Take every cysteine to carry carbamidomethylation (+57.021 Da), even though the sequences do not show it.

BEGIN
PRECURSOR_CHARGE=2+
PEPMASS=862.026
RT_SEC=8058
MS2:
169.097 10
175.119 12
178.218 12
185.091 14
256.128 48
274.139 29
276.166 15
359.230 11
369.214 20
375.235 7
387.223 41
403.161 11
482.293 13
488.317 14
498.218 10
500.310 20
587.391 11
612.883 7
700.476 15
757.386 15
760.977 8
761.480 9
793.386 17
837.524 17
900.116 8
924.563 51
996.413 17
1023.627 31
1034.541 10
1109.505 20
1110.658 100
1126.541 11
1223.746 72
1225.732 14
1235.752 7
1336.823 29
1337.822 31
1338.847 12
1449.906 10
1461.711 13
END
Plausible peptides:
  TTALLLSVSHLVLVTR	confident
Elemental formula: C78H139N21O22 | Intensity explained: 77% | Bond coverage: 14 of 15 | Source protein: Transmembrane protein 98 (TMEM98, Q9Y2Y6) | Measured neutral mass: 1722.037 Da
Marked peaks:
y1 +R 175.119
y2 +T 276.166
y3 +V 375.235
y4 +L 488.317
y5 +V 587.391
y6 +L 700.476
y7 +H 837.524
y8 +S 924.563
y9 +V 1023.627
y10 +S 1110.658
y11 +L 1223.746
y12 +L 1336.823
y13 +L 1449.906
y14++ +A 760.977
b3 +TTA 274.139
b4 +L 387.223
b5 +L 500.310
b12 1235.752
b2-H2O 185.091
b3-H2O 256.128
b4-H2O 369.214
b5-H2O 482.293
a4 359.230
y14++ M+1 761.480
y12 M+1 1337.822

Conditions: The biological source of the sample is Homo sapiens. Recorded for this sample: material: retinal pigment epithelium, organelle-enriched fraction; clinical group: no AMD (Minnesota Grading System stage 1). Protein cleavage by trypsin. The peptides were measured on Orbitrap Fusion Lumos.